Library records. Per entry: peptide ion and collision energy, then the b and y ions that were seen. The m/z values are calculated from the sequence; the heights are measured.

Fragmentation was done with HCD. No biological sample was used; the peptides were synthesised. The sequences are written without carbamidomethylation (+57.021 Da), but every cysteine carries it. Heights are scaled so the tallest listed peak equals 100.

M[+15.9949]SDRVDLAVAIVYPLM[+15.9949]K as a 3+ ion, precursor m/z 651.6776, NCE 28
147.11	13 y1
294.15	10 y2
360.65	2 b6 2+
383.71	2 y6 2+
407.23	2 y3
417.19	22 b7 2+
452.71	58 b8 2+
502.25	66 b9 2+
504.29	78 y4
537.77	62 b10 2+
594.31	15 b11 2+
643.84	7 b12 2+
667.35	88 y5
720.30	12 b6
766.42	69 y6
773.90	2 b14 2+
833.38	18 b7
879.50	35 y7
904.42	100 b8
950.54	38 y8
1003.49	31 b9
1049.61	7 y9
1074.52	58 b10
1187.61	11 b11

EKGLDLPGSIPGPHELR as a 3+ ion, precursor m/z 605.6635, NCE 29
175.12	3 y1
258.14	3 b2
277.66	1 y4 2+
288.20	7 y2
315.17	2 b3
326.18	10 y5 2+
354.69	4 y6 2+
403.22	84 y7 2+
405.72	1 b8 2+
417.25	2 y3
428.25	3 b4
449.24	4 b9 2+
459.76	3 y8 2+
503.28	1 y9 2+
505.78	1 b10 2+
531.79	2 y10 2+
543.28	4 b5
554.30	3 y4
554.31	3 b11 2+
580.31	36 y11 2+
636.86	7 y12 2+
651.36	7 y5
656.36	9 b6
694.37	3 y13 2+
708.38	12 y6
750.91	1 y14 2+
753.41	2 b7
779.42	7 y15 2+
805.43	100 y7
810.44	3 b8
897.47	14 b9
918.52	2 y8
1005.55	1 y9
1010.55	10 b10
1062.57	3 y10
1159.62	8 y11

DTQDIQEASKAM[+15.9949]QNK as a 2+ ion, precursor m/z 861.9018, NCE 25
261.16	15 y2
389.21	14 y3
460.17	100 b4
536.25	22 y4
573.25	36 b5
575.78	13 y10 2+
607.29	41 y5
632.32	60 y11 2+
689.84	34 y12 2+
701.31	16 b6
735.38	12 y6
753.86	32 y13 2+
804.39	64 y14 2+
822.41	43 y7
893.45	50 y8
901.39	19 b8
988.42	12 b9
1022.49	47 y9
1150.55	72 y10
1187.55	17 b11
1263.64	19 y11
1334.59	17 b12
1378.66	16 y12

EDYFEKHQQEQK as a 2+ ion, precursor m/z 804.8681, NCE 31
147.11	15 y1
245.08	44 b2
275.17	30 y2
399.20	2 y6 2+
404.21	12 y3
408.14	46 b3
463.25	7 y7 2+
527.77	9 y8 2+
532.27	23 y4
539.24	2 b8 2+
555.21	12 b4
601.30	29 y9 2+
603.26	6 b9 2+
660.33	30 y5
667.79	15 b10 2+
682.83	100 y10 2+
684.25	13 b5
731.82	33 b11 2+
740.35	22 y11 2+
797.39	86 y6
812.35	3 b6
925.48	43 y7
949.41	4 b7
1054.53	36 y8
1077.46	13 b8
1201.60	19 y9
1205.52	10 b9
1334.56	18 b10
1364.66	3 y10

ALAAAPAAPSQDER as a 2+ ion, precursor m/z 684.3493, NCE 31
175.12	3 y1
185.13	18 b2
256.17	41 b3
304.16	17 y2
327.20	44 b4
398.24	15 b5
401.69	3 y7 2+
419.19	1 y3
437.21	1 y8 2+
485.73	29 y9 2+
495.29	2 b6
521.25	4 y10 2+
547.25	1 y4
566.33	3 b7
634.28	1 y5
637.37	1 b8
731.33	25 y6
802.37	9 y7
873.41	6 y8
970.46	100 y9
1041.50	11 y10
1112.53	4 y11
1183.57	3 y12